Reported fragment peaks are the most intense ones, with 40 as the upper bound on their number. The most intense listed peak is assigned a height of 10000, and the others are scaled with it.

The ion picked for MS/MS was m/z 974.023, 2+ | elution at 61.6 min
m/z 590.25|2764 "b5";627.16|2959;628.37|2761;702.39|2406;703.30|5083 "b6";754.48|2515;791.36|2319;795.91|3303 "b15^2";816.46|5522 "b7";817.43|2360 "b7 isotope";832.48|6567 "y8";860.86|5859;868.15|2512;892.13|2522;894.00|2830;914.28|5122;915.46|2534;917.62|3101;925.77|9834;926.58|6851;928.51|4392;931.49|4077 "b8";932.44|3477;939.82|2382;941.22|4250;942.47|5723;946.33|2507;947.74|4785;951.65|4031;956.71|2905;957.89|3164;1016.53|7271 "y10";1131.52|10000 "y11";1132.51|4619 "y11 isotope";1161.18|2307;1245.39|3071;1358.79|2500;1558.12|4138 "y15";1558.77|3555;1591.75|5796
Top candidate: M(ox)NKAELIDAISTATDLPK [good, 90%]
PTMs: oxidation on M1; Molecular formula: C83H143N21O30S; Matched intensity: 34%; Backbone bonds with an ion: 7 of 17; Measured neutral mass: 1946.031 Da; Residues the ladder does not order: M1-K3, A4-E5, A9-I10, S11-D15, L16-K18

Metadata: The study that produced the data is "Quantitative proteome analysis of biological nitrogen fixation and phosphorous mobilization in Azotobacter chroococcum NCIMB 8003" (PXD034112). Cells washed in phosphate buffer, sonicated, proteins precipitated with 2D Clean-Up kit, resuspended in urea buffer; label-free LC-MS/MS on Orbitrap Fusion. Sample details: organism: Azotobacter chroococcum; strain: NCIMB 8003; material: cells. Proteolytic enzyme: trypsin. Spectra were acquired by CID fragmentation; the instrument was Orbitrap Fusion. Fragment masses are of low resolution, good to about 0.5 m/z.